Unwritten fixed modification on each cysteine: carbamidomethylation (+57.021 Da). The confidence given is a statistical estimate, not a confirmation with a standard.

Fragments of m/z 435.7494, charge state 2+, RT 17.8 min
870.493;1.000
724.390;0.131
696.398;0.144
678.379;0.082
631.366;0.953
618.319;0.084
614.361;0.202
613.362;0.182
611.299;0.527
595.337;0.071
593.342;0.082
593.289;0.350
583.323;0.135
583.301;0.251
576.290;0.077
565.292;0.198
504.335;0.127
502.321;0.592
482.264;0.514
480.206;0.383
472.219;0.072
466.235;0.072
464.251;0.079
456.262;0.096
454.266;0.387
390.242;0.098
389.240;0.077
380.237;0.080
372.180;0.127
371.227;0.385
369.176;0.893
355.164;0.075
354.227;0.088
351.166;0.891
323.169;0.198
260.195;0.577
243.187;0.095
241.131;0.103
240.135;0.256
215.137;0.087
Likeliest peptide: [Glu->pyro-Glu]-EKELELK - moderate, 80%; other - very weak, 20%
Fragment ions: y2 at 260.195 | y3 at 389.240 | y4 at 502.321 | y5 at 631.366 | y6^2 at 380.237 | b2 at 240.135 | b3 at 369.176 | b4 at 482.264 | b5 at 611.299 | b6 at 724.390 | y3-H2O at 371.227 | y5-H2O at 613.362 | b3-H2O at 351.166 | b4-H2O at 464.251 | b5-H2O at 593.289 | a4 at 454.266 | a6 at 696.398 | precursor at 870.493

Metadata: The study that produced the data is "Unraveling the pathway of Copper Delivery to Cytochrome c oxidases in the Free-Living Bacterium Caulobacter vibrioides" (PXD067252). The sample was obtained from Caulobacter vibrioides NA1000. The protease used was trypsin. Analysis was carried out on timsTOF Pro.